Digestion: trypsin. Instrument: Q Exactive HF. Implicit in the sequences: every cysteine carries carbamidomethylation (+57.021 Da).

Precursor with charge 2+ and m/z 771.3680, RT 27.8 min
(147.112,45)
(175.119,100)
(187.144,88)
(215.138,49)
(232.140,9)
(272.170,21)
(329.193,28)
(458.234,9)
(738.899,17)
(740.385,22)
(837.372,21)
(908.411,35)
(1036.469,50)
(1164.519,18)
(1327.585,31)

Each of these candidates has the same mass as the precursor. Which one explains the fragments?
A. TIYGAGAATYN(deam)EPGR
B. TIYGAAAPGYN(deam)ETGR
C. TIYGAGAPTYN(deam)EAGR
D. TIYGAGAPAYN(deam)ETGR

TIYGAGAATYN(deam)EPGR, labeled A. Matching the b and y ions to the spectrum gives 10 for A, 6 for B, 7 for C and 7 for D.

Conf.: 95%
Assignments:
- y_1, 175.119
- a_2, 187.144
- b_2, 215.138
- y_2, 232.140
- y_3, 329.193
- y_4, 458.234
- y_7, 837.372
- y_8, 908.411
- y_10, 1036.469
- y_12, 1164.519
- y_13, 1327.585